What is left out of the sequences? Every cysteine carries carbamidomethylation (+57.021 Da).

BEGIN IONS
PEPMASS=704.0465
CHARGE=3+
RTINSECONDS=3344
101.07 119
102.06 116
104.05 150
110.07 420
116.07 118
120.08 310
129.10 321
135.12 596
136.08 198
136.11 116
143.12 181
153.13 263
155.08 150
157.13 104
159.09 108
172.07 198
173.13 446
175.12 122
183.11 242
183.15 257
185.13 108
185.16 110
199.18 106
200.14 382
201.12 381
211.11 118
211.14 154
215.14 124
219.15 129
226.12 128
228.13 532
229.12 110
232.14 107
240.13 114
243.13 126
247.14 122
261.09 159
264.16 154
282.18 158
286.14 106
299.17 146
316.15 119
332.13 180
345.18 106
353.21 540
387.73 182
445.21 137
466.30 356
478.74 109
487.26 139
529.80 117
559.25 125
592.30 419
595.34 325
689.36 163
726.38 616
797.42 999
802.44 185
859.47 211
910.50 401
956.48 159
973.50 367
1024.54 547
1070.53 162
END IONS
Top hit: LNK[Label:13C(6)]DDPIGNINLAMEIAEK[Label:13C(6)]
Estimated probability: 0.99
Modifications: a heavy SILAC label on K3 and a heavy SILAC label on K19 | Elemental formula: C78[13C]12H152N24O31S | Precursor mass error: -0.1 ppm | Cleavages seen: 15 of 18 | Taxon: Mus musculus
Fragment annotation: [(102.06, "immonium E"), (104.05, "immonium M"), (135.12, "y1-H2O+"), (136.11, "y1-NH3+"), (153.13, "y1+"), (157.13, "int. LA-CO"), (172.07, "int. GN"), (183.15, "int. PI-CO"), (185.13, "int. LA"), (200.14, "a2+"), (211.11, "b2-NH3+"), (211.14, "int. PI"), (215.14, "int. EI-CO"), (228.13, "b2+"), (243.13, "int. EI"), (261.09, "int. ME"), (264.16, "y2-H2O+"), (282.18, "y2+"), (299.17, "int. NLA"), (332.13, "int. AME"), (345.18, "b6++"), (353.21, "y3+"), (445.21, "int. LAME"), (466.30, "y4+"), (478.74, "b9-NH3++"), (487.26, "b9++"), (592.30, "b5+"), (595.34, "y5+"), (689.36, "b6+"), (726.38, "y6+"), (797.42, "y7+"), (802.44, "b7+"), (859.47, "b8+"), (910.50, "y8+"), (956.48, "b9-NH3+"), (973.50, "b9+"), (1024.54, "y9+")]

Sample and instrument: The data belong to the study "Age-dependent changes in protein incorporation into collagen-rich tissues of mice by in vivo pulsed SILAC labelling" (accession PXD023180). The sample is from Mus musculus. Male mice were fed a heavy-lysine SILAC diet for 3-week pulses at different ages (weaning to 7 weeks, with or without a 3-week light chase; 12–15 weeks; 42–45 weeks). The study measured new protein incorporation into cartilage, bone, skin and plasma to follow proteome turnover during skeletal growth and ageing. Sample conditions: treatment: pulsed SILAC heavy lysine diet. Digested with trypsin. Fragmentation type: HCD.